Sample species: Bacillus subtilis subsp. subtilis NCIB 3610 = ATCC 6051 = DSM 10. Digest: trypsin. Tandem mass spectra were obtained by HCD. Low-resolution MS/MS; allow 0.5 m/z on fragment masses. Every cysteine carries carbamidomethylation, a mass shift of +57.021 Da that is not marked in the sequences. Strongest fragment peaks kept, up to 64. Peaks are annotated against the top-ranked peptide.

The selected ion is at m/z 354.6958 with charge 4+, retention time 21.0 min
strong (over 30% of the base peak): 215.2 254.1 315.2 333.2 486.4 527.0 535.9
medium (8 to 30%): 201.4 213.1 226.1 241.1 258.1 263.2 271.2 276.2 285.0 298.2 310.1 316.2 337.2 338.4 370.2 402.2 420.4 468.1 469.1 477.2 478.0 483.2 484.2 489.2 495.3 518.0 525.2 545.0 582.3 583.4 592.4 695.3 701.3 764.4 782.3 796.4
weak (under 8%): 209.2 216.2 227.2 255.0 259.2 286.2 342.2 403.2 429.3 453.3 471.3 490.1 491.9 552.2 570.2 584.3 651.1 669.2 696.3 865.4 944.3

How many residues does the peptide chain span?
The peptide is 13 residues long.

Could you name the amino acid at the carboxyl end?
Arginine [R].

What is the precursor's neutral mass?
1414.754 Da, calculated as (m/z − 1.00728) × 4.

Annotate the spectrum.
* 276.2 = y2 +TR
* 333.2 = y3 +G
* 420.4 = y4 +S
* 254.1 = y5 2+ +S
* 495.3 = y9 2+
* 545.0 = y10 2+ +V
* 215.2 = b2 +IT
* 258.1 = y2-H2O
* 315.2 = y3-H2O
* 402.2 = y4-H2O
* 489.2 = y5-H2O
* 486.4 = y9-H2O 2+
* 535.9 = y10-H2O 2+
* 310.1 = b3-H2O
* 490.1 = y5-H2O iso1

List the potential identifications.
ITLVNRPDSSGTR (almost certain, 99%)